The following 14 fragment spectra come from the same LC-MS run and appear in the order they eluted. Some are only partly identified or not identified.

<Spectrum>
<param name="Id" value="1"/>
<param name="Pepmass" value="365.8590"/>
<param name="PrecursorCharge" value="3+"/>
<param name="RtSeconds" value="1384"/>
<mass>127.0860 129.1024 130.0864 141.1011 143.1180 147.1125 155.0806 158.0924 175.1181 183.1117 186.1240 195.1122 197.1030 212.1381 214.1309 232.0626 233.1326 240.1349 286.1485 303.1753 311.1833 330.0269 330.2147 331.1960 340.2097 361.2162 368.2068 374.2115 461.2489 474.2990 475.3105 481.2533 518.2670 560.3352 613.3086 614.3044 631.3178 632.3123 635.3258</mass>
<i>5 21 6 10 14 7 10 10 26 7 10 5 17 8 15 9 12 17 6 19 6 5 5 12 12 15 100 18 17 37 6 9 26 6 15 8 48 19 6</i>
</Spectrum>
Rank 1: GRPGPP(+15.99)GSAGAR
ID confidence: more likely than not, 75%
Not ruled out: something else (less likely, 25%)
Peak annotations: PG-CO internal at 127.0860, PG internal at 155.0806, y1-NH3+ at 158.0924, y1+ at 175.1181, b2-NH3+ at 197.1030, b2+ at 214.1309, b5++ at 233.1326, y3-NH3+ at 286.1485, y3+ at 303.1753, b3+ at 311.1833, a4+ at 340.2097, b4+ at 368.2068, y4+ at 374.2115, y5+ at 461.2489, y6+ at 518.2670, y7-H2O+ at 613.3086, y7+ at 631.3178, b7+ at 635.3258

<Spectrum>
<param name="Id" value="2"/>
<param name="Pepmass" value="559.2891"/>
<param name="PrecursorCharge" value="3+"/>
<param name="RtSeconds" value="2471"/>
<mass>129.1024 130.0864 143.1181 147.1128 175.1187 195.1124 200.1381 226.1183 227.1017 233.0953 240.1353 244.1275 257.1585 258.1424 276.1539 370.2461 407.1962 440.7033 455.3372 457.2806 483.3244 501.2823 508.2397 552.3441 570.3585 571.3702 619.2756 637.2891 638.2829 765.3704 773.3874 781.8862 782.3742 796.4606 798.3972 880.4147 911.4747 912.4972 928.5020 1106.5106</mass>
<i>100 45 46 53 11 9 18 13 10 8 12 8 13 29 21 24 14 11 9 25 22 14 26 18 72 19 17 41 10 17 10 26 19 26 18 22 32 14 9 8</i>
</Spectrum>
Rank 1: LGGK(+14.02)LSPEDKETMEK
ID confidence: highly likely, 85%
Not ruled out: something else (less likely, 15%)
Peak annotations: y1-H2O+ at 129.1024, y1-NH3+ at 130.0864, a2+ at 143.1181, y1+ at 147.1128, a3+ at 200.1381, PE internal at 227.1017, TM internal at 233.0953, DK internal at 244.1275, GGK(+14.02) internal at 257.1585, y2-H2O+ at 258.1424, y2+ at 276.1539, b4+ at 370.2461, y3+ at 407.1962, y7++ at 440.7033, b5+ at 483.3244, y4+ at 508.2397, b6-H2O+ at 552.3441, b6+ at 570.3585, y5-H2O+ at 619.2756, y5+ at 637.2891, y6+ at 765.3704, y14-NH3++ at 773.3874, y14++ at 781.8862, b8+ at 796.4606, y7+ at 880.4147, b9+ at 911.4747, y9+ at 1106.5106

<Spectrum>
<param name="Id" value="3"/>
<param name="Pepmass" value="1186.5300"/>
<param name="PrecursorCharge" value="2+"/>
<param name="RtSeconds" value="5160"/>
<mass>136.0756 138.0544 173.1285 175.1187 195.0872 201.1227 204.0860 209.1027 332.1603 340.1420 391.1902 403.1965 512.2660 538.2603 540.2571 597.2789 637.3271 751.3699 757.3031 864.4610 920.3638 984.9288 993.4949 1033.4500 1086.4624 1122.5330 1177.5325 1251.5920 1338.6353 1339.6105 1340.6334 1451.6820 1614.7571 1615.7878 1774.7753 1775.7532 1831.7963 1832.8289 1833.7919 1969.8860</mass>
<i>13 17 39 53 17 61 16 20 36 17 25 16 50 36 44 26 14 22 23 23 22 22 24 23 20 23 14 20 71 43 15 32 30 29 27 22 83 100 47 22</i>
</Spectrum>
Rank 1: TVMAHGC(+57.02)YLSEEELNVFSER as its M+1 isotope
ID confidence: almost certain, 99%
Peak annotations: Y immonium at 136.0756, a2+ at 173.1285, y1+ at 175.1187, HG internal at 195.0872, b2+ at 201.1227, AH internal at 209.1027, b3+ at 332.1603, MAH internal at 340.1420, y3+ at 391.1902, b4+ at 403.1965, y4+ at 538.2603, b5+ at 540.2571, b6+ at 597.2789, y5+ at 637.3271, y6+ at 751.3699, b7+ at 757.3031, y7+ at 864.4610, b8+ at 920.3638, y16++ at 984.9288, y8+ at 993.4949, b9+ at 1033.4500, y9+ at 1122.5330, parent-NH3++ at 1177.5325, y10+ at 1251.5920, y11+ at 1338.6353, y12+ at 1451.6820, y13+ at 1614.7571, y14+ at 1774.7753, y15+ at 1831.7963, b16+ at 1833.7919

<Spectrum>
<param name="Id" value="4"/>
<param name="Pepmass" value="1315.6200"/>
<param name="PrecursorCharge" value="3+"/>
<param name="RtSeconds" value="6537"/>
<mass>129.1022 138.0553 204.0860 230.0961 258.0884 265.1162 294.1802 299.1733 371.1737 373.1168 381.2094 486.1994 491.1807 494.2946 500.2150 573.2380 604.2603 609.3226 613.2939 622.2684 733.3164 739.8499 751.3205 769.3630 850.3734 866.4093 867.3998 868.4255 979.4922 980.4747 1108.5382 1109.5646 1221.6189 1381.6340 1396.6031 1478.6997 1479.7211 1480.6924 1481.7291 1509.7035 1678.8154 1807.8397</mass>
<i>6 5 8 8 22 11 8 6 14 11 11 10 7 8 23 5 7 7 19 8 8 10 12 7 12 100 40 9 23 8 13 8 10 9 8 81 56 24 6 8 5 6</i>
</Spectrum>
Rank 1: EYTDLEVSDKSEIANIQSGADSLPC(+57.02)LELPC(+57.02)DLSFK as its M+1 isotope
ID confidence: highly likely, 90%
Peak annotations: y1-H2O+ at 129.1022, PC(+57.02)-CO internal at 230.0961, PC(+57.02) internal at 258.0884, a2+ at 265.1162, y2+ at 294.1802, IAN internal at 299.1733, LPC(+57.02) internal at 371.1737, PC(+57.02)D internal at 373.1168, y3+ at 381.2094, LPC(+57.02)D internal at 486.1994, b4-H2O+ at 491.1807, y4+ at 494.2946, PC(+57.02)LE internal at 500.2150, b5-H2O+ at 604.2603, y5+ at 609.3226, b5+ at 622.2684, b6-H2O+ at 733.3164, y12++ at 739.8499, b6+ at 751.3205, y6+ at 769.3630, b7+ at 850.3734, y7+ at 866.4093, y8+ at 979.4922, y9+ at 1108.5382, y10+ at 1221.6189, y11+ at 1381.6340, b12+ at 1396.6031, y12+ at 1478.6997, b13+ at 1509.7035, y14+ at 1678.8154, b16+ at 1807.8397

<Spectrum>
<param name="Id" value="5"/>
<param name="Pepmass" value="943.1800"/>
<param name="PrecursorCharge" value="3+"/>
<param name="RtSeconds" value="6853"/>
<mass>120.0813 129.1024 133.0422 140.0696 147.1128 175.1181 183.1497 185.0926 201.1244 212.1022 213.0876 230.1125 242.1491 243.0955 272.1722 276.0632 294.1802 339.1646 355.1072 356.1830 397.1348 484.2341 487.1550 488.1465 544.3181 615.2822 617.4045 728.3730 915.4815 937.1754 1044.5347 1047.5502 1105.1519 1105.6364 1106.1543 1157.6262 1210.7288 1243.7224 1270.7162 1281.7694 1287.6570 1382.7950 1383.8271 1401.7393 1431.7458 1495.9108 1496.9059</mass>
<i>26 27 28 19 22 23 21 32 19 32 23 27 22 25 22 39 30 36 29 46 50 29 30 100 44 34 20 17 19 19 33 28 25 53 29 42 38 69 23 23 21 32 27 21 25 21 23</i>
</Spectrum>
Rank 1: QTC(+57.02)DLGTLESLLLTAPDRPKPLLFK as its M+1 isotope
ID confidence: highly likely, 85%
Not ruled out: something else (less likely, 15%)
Peak annotations: F immonium at 120.0813, y1-H2O+ at 129.1024, C(cam) immonium at 133.0422, y1+ at 147.1128, b2-H2O+ at 212.1022, b2-NH3+ at 213.0876, b2+ at 230.1125, y2+ at 294.1802, b4-H2O+ at 487.1550, b4-NH3+ at 488.1465, y5+ at 617.4045, parent-NH3+++ at 937.1754, y20++ at 1105.1519, y10+ at 1210.7288, y11+ at 1281.7694, y12+ at 1382.7950, y13+ at 1495.9108, y13+ iso1 at 1496.9059

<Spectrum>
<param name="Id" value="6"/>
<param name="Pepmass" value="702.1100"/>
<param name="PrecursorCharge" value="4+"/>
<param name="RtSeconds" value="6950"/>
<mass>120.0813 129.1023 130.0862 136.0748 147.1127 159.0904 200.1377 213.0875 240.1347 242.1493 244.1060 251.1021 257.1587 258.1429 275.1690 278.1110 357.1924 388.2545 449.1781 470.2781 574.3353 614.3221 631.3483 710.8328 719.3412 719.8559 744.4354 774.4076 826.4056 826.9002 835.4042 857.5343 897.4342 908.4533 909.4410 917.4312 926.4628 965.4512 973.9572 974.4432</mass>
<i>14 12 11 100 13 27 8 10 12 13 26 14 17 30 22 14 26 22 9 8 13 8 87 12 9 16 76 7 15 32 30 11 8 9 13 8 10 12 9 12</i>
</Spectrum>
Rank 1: QEAHFSLIHYAGTVDYNILGWLQK as its M+2 isotope
ID confidence: highly likely, 85%
Not ruled out: QEAHFSLIHYAGTVDYN(+0.98)ILGWLQK as its M+1 isotope (less likely, 5%)
Deamidation and a 13C precursor both add about 1 Da.
Peak annotations, assuming the first: F immonium at 120.0813, y1-H2O+ at 129.1023, y1-NH3+ at 130.0862, Y immonium at 136.0748, y1+ at 147.1127, W immonium at 159.0904, LQ internal at 242.1493, GW internal at 244.1060, y2-H2O+ at 257.1587, y2-NH3+ at 258.1429, y2+ at 275.1690, YN internal at 278.1110, LGW internal at 357.1924, y3+ at 388.2545, b4-NH3+ at 449.1781, ILGW internal at 470.2781, y4+ at 574.3353, y5-NH3+ at 614.3221, y5+ at 631.3483, b13-H2O++ at 719.3412, y6+ at 744.4354, b15-H2O++ at 826.4056, b15-NH3++ at 826.9002, b15++ at 835.4042, y7+ at 857.5343, b8-H2O+ at 908.4533, b8-NH3+ at 909.4410, b8+ at 926.4628, b17-NH3++ at 965.4512, b17++ at 973.9572

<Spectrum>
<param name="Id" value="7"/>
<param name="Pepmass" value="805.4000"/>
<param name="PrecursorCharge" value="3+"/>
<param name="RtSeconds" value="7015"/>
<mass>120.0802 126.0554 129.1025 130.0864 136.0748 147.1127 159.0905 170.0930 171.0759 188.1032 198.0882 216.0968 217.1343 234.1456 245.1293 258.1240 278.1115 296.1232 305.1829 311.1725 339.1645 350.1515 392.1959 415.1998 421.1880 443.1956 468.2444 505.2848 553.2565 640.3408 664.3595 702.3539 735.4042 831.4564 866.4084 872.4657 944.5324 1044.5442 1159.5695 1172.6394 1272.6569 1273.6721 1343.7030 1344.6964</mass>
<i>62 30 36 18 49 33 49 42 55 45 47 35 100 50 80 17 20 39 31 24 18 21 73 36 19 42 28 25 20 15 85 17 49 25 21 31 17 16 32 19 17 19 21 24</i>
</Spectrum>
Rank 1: QSPFFLYWAIDATHAPVYASK as its M+2 isotope
ID confidence: almost certain, 98%
Peak annotations: F immonium at 120.0802, y1-H2O+ at 129.1025, y1-NH3+ at 130.0864, Y immonium at 136.0748, y1+ at 147.1127, W immonium at 159.0905, a2+ at 188.1032, b2-H2O+ at 198.0882, b2+ at 216.0968, PF-CO internal at 217.1343, y2+ at 234.1456, PF internal at 245.1293, WA internal at 258.1240, b3-NH3+ at 296.1232, y3+ at 305.1829, YW internal at 350.1515, PFF internal at 392.1959, YWA internal at 421.1880, b4-NH3+ at 443.1956, y4+ at 468.2444, y6+ at 664.3595, b6-H2O+ at 702.3539, y7+ at 735.4042, b7-NH3+ at 866.4084, y8+ at 872.4657, y10+ at 1044.5442, y11+ at 1159.5695, y12+ at 1272.6569, y13+ at 1343.7030, y13+ iso1 at 1344.6964

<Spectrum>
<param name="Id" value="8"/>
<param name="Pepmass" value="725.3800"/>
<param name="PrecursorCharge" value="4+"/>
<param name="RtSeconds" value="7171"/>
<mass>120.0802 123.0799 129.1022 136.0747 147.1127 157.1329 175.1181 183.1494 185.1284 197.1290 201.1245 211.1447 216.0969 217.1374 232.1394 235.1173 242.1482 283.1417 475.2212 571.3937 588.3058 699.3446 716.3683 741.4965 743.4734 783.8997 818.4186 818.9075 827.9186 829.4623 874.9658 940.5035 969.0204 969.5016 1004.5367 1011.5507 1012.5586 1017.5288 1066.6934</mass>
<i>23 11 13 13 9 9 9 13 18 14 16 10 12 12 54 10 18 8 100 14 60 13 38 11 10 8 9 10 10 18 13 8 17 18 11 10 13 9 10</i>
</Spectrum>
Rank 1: SQPHENVVISPHGIASILGMLQLGADGR as its M+2 isotope
ID confidence: highly likely, 85%
Not ruled out: SQPHEN(+0.98)VVISPHGIASILGMLQLGADGR as its M+1 isotope (less likely, 5%)
Deamidation and a 13C precursor both add about 1 Da.
Peak annotations, assuming the first: IA-CO internal at 157.1329, y1+ at 175.1181, IA internal at 185.1284, IS internal at 201.1245, b2+ at 216.0969, y2+ at 232.1394, PH internal at 235.1173, LQ internal at 242.1482, y5+ at 475.2212, y6+ at 588.3058, y7-NH3+ at 699.3446, y7+ at 716.3683, b15++ at 783.8997, b16-H2O++ at 818.4186, b16-NH3++ at 818.9075, y8+ at 829.4623, b17-H2O++ at 874.9658, b18++ at 940.5035, b19++ at 969.0204, y10+ at 1017.5288

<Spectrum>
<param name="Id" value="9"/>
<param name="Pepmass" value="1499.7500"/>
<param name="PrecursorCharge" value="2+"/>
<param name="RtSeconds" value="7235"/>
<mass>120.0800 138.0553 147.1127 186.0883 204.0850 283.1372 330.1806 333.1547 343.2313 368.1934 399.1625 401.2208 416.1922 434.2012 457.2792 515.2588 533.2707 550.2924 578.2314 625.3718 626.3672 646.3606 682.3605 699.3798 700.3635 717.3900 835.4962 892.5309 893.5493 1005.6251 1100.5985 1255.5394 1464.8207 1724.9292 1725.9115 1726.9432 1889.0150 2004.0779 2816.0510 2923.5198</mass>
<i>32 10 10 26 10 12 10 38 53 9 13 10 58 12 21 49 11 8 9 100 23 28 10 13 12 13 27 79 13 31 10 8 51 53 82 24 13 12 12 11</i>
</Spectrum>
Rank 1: NAFTVLAMM(+15.99)DYPYPTNFLGPLPANPVK as its M+1 isotope
ID confidence: more likely than not, 70%
Not ruled out: NAFTVLAM(+15.99)MDYPYPTNFLGPLPANPVK as its M+1 isotope (less likely, 25%)
The doubt is over which residue is modified.
Peak annotations, assuming the first: F immonium at 120.0800, y1+ at 147.1127, b2+ at 186.0883, b3+ at 333.1547, y3+ at 343.2313, b4-H2O+ at 416.1922, b4+ at 434.2012, y4+ at 457.2792, b5-H2O+ at 515.2588, b5+ at 533.2707, y6+ at 625.3718, b6+ at 646.3606, b7-H2O+ at 699.3798, b7-NH3+ at 700.3635, b7+ at 717.3900, y8+ at 835.4962, y9+ at 892.5309, y10+ at 1005.6251, b11-H2O+ at 1255.5394, y14+ at 1464.8207, y16+ at 1724.9292

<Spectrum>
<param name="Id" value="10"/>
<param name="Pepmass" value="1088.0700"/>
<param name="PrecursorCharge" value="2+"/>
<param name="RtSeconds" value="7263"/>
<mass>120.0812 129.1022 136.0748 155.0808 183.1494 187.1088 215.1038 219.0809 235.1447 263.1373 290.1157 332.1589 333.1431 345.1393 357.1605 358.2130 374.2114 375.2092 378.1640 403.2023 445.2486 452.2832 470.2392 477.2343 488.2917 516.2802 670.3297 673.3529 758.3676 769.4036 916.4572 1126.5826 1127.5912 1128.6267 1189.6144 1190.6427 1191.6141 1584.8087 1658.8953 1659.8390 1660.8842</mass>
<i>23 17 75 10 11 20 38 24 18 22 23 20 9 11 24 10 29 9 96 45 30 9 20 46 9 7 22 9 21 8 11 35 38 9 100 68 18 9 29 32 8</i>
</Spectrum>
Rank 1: DVYVITDQIPIFVTMYQK as its M+2 isotope
ID confidence: highly likely, 85%
Not ruled out: DVYVITDQ(+0.98)IPIFVTMYQK as its M+1 isotope (less likely, 5%)
Deamidation and a 13C precursor both add about 1 Da.
Peak annotations, assuming the first: F immonium at 120.0812, y1-H2O+ at 129.1022, Y immonium at 136.0748, a2+ at 187.1088, b2+ at 215.1038, TDQ internal at 345.1393, PIF internal at 358.2130, b3+ at 378.1640, QIPI internal at 452.2832, b4+ at 477.2343, y5+ at 670.3297, b6-H2O+ at 673.3529, y6+ at 769.4036, y7+ at 916.4572, y9+ at 1126.5826, y9+ iso1 at 1127.5912

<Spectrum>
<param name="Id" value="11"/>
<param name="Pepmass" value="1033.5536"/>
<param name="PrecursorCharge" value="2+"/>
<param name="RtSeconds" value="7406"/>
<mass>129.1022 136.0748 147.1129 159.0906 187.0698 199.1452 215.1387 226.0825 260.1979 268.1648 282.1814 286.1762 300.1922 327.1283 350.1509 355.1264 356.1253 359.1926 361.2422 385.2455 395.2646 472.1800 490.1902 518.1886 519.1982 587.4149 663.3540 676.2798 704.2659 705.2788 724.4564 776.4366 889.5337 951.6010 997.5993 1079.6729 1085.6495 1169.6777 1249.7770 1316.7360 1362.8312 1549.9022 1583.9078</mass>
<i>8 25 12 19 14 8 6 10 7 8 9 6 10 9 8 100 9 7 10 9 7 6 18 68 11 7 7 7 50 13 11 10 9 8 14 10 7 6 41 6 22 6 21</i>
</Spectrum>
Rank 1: AD(-18.01)GEYWLGLQNLHLLTLK
ID confidence: more likely than not, 70%
Not ruled out: ADGE(-18.01)YWLGLQNLHLLTLK (less likely, 15%)
The doubt is over which residue is modified.
Peak annotations, assuming the first: y1-H2O+ at 129.1022, Y immonium at 136.0748, y1+ at 147.1129, W immonium at 159.0906, GE internal at 187.0698, LT internal at 215.1387, b3+ at 226.0825, y2+ at 260.1979, a4+ at 327.1283, YW internal at 350.1509, b4+ at 355.1264, y3+ at 361.2422, b5+ at 518.1886, y5+ at 587.4149, b6+ at 704.2659, y8+ at 951.6010, y9+ at 1079.6729, y11+ at 1249.7770, y12+ at 1362.8312

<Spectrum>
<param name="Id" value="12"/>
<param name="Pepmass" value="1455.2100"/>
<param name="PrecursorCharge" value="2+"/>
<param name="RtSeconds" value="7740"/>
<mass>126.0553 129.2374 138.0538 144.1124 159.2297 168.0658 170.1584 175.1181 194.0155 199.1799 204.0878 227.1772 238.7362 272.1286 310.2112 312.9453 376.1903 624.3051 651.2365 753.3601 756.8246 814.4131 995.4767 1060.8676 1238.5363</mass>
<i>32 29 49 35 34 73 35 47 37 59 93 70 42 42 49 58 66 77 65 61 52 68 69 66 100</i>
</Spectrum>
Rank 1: LLAQTLTDGGVMDELINEELETFNSR as its M+1 isotope
ID confidence: about even, 50%
Not ruled out: something else (about even, 50%)
Peak annotations: y1+ at 175.1181, a2+ at 199.1799, b2+ at 227.1772, y3+ at 376.1903, y5+ at 624.3051, y6+ at 753.3601, y8+ at 995.4767

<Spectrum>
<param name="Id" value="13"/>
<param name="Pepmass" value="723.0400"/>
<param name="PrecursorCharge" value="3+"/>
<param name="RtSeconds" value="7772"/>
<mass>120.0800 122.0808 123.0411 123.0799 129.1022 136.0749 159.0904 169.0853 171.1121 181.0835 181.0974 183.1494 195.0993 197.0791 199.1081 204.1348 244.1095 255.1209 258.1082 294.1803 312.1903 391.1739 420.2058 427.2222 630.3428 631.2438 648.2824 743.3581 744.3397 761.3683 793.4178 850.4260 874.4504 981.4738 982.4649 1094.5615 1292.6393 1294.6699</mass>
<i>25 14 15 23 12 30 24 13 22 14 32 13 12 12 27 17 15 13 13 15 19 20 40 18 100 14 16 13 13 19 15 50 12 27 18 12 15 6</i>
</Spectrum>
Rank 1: QEFGWIIPTLMGYPLSEGK as its M+1 isotope
ID confidence: almost certain, 99%
Peak annotations: F immonium at 120.0800, y1-H2O+ at 129.1022, Y immonium at 136.0749, W immonium at 159.0904, PT-CO internal at 171.1121, PT-H2O internal at 181.0974, PT internal at 199.1081, y2+ at 204.1348, GW internal at 244.1095, b2+ at 258.1082, IPT-H2O internal at 294.1803, IPT internal at 312.1903, y4+ at 420.2058, PLSE internal at 427.2222, y6+ at 630.3428, b5-NH3+ at 631.2438, b5+ at 648.2824, b6-H2O+ at 743.3581, b6-NH3+ at 744.3397, b6+ at 761.3683, y7+ at 793.4178, y8+ at 850.4260, b7+ at 874.4504, y9+ at 981.4738, y10+ at 1094.5615, y12+ at 1292.6393

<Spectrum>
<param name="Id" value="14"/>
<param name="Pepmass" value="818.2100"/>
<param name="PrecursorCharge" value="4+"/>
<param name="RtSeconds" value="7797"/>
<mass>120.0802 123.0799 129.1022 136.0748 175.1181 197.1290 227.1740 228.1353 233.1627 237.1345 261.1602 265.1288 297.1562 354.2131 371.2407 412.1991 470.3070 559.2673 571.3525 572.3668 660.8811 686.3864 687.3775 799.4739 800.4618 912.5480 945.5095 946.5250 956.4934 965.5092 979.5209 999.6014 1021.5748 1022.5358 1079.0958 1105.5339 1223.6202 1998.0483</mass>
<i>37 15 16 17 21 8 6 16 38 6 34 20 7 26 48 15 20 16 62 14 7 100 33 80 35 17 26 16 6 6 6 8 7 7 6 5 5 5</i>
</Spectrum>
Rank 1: FLLNQQIC(+57.02)PVLHHAGTVLLNSLLDTVPVR as its M+2 isotope
ID confidence: more likely than not, 65%
Not ruled out: FLLN(+0.98)QQIC(+57.02)PVLHHAGTVLLNSLLDTVPVR as its M+1 isotope (less likely, 15%); something else (less likely, 20%)
Deamidation and a 13C precursor both add about 1 Da.
Peak annotations, assuming the first: F immonium at 120.0802, y1+ at 175.1181, PV internal at 197.1290, LL internal at 227.1740, LN internal at 228.1353, a2+ at 233.1627, b2+ at 261.1602, y3-NH3+ at 354.2131, y3+ at 371.2407, y4+ at 470.3070, y5+ at 571.3525, y6+ at 686.3864, y7+ at 799.4739, y8+ at 912.5480, b17-NH3++ at 956.4934, y26+++ at 965.5092, y9+ at 999.6014

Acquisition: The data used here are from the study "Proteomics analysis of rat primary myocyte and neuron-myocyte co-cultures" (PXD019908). The analysed material came from Rattus norvegicus. Digestion of the proteins employed trypsin. The peptides were measured on Q Exactive.